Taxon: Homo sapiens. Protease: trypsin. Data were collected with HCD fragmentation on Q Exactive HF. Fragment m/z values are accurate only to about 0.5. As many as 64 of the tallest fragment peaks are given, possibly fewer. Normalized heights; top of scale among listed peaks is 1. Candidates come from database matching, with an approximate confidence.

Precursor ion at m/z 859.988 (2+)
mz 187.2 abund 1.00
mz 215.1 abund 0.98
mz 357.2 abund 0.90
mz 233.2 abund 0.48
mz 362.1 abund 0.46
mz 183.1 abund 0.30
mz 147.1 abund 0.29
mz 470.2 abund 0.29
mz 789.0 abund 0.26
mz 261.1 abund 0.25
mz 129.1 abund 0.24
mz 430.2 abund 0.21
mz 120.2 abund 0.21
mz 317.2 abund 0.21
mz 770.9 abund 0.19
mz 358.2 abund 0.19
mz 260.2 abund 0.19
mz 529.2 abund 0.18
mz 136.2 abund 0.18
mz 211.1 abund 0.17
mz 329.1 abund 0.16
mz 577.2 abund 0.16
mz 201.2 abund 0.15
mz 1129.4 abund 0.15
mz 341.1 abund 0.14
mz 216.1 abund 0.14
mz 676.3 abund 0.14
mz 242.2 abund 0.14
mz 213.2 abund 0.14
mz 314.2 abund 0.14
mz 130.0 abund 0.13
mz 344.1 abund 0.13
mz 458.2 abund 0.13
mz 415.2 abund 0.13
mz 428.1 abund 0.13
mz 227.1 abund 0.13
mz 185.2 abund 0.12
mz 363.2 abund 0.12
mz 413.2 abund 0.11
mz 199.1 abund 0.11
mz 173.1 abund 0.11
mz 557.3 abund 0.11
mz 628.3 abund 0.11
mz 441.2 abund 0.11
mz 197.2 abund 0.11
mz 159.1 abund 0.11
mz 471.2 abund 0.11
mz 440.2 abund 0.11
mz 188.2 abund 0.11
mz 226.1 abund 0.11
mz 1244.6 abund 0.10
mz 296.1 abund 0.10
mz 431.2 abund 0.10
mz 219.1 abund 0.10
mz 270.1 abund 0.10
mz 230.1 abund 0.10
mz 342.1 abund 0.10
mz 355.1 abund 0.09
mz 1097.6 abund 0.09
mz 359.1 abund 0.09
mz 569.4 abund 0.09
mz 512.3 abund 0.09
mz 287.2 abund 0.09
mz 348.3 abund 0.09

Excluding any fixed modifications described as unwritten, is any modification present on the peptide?
Modifications to report: none.

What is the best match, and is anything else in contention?
TLFIFAENDVVIPLK
Certainty: confident

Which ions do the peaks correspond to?
120.2 immonium F; 129.1 y1-H2O; 147.1 y1; 187.2 a2; 197.2 b2-H2O; 215.1 b2; 242.2 y2-H2O; 260.2 y2; 344.1 b3-H2O; 357.2 y3; 358.2 y3 M+1; 362.1 b3; 363.2 b3 M+1; 470.2 y4; 471.2 y4 M+1; 569.4 y5; 1097.6 y10; 1244.6 y11

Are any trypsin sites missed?
Zero.

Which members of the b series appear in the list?
b2 and b3.

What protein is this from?
Carboxymethylenebutenolidase homolog (CMBL, Q96DG6), residues 171 to 185.